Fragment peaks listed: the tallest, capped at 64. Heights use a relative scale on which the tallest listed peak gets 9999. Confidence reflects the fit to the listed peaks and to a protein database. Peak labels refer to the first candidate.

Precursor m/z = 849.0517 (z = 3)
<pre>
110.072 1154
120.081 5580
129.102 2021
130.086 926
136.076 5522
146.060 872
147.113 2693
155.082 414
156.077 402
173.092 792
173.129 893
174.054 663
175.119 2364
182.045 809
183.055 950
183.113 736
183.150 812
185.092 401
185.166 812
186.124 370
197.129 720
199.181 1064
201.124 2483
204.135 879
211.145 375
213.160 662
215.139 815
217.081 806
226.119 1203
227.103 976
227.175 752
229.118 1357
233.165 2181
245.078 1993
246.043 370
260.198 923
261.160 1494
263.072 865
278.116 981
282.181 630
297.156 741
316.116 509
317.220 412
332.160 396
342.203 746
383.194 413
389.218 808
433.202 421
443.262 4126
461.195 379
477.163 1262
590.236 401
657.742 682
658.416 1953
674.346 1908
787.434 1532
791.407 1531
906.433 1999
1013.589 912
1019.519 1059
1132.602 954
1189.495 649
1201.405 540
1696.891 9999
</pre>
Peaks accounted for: [(136.076, "immonium Y"), (443.262, "y4"), (147.113, "y1"), (201.124, "y2-NH3"), (129.102, "y1-H2O"), (906.433, "y8"), (791.407, "y7"), (1019.519, "y9"), (1132.602, "y10"), (130.086, "y1-NH3"), (263.072, "b2"), (342.203, "internal-LID"), (297.156, "internal-PQA"), (1201.405, "b10")]
Proposed sequence: DM(ox)ENDTDSYNLVLIDGTW(kyn)PQAK - toss-up
Measured neutral mass: 2544.133 Da

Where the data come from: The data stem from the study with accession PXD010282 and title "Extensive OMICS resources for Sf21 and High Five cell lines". Organisms in this study: Spodoptera frugiperda and Trichoplusia ni. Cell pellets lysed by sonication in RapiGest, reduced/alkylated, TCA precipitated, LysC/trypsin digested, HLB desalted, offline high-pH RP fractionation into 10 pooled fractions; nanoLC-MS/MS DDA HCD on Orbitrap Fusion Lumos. Peptides were generated by digestion with trypsin. Fragment m/z values are singly charged equivalents where a charge could be assigned, and as recorded otherwise.